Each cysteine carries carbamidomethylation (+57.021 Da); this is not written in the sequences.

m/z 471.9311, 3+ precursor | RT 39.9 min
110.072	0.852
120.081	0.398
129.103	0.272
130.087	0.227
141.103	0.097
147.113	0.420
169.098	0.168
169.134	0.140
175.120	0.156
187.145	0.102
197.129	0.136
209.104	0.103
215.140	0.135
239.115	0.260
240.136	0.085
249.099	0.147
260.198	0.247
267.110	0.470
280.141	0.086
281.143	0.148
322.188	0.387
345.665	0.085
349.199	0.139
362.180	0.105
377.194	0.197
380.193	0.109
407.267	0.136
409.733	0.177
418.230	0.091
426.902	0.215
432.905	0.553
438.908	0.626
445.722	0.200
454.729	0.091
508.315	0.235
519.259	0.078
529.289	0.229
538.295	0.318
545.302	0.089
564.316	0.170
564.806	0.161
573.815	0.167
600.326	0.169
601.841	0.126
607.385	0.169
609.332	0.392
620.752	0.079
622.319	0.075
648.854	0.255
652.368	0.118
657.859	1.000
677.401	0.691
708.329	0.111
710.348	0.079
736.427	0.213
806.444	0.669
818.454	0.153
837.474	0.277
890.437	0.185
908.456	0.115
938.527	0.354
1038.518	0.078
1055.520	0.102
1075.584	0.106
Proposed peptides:
1. VPAAHTTEVTFLK, confident
Modifications: none; Elemental formula: C65H104N16O19; Theoretical neutral mass: 1412.7664 Da; Intensity explained: 58%; Cleavages seen: 12 of 12; Source protein: Protein cordon-bleu (COBL, O75128); Protein's organism: Homo sapiens; Measured neutral mass: 1412.771 Da
Ion assignments: y1 at 147.113 | y2 at 260.198 | y3 at 407.267 | y4 at 508.315 | y5 at 607.385 | y6 at 736.427 | y7 at 837.474 | y8 at 938.527 | y9 at 1075.584 | y9++ at 538.295 | y10++ at 573.815 | y11++ at 609.332 | y12++ at 657.859 | y12+++ at 438.908 | b2 at 197.129 | y1-H2O at 129.103 | y1-NH3 at 130.087 | y9-H2O++ at 529.289 | y10-H2O++ at 564.806 | y11-H2O++ at 600.326 | y12-H2O++ at 648.854 | a2 at 169.134 | internal PA-CO at 141.103 | internal PA at 169.098 | internal AH at 209.104 | internal HT at 239.115 | internal PAA at 240.136 | internal AAH at 280.141 | internal PAAH at 377.194 | imm H at 110.072 | imm F at 120.081

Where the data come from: Sample source (organism): Homo sapiens. Digest: trypsin. Note that fragmentation was by HCD.